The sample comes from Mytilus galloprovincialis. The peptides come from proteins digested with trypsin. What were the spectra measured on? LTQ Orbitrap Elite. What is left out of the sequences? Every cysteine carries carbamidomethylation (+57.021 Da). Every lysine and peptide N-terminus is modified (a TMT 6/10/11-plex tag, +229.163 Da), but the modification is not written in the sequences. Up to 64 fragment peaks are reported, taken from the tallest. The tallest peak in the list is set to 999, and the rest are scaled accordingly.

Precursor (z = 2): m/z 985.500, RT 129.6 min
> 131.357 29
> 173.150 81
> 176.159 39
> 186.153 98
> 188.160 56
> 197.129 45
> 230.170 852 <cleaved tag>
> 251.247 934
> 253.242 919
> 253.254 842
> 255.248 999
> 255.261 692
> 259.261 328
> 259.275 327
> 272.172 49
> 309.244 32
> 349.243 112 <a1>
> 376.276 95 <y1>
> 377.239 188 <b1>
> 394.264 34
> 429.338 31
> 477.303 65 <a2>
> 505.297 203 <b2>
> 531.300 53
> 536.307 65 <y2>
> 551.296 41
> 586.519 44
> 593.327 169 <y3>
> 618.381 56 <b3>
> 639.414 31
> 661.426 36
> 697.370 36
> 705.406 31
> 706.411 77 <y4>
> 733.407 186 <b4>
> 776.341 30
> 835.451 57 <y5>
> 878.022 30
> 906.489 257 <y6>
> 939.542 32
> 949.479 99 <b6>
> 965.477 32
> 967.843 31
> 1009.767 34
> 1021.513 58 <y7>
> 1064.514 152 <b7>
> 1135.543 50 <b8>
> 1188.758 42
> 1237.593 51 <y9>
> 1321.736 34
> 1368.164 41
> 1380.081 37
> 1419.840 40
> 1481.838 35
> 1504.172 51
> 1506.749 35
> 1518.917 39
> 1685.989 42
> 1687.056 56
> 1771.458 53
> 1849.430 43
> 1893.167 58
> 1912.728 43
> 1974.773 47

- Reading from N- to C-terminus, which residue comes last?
  K (lysine).

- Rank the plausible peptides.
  {"FQLDTDN[Deamidated]AELGCK": "99%"}

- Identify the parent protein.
  VWFD domain-containing protein (MGAL_10B075027, A0A8B6DL53), residues 148 to 160.

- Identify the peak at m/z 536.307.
  The ion y2 accounts for m/z 536.307: the last 2 residues (CK), charge 1+.

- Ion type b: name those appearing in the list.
  b1, b2, b3, b4, b6, b7 and b8.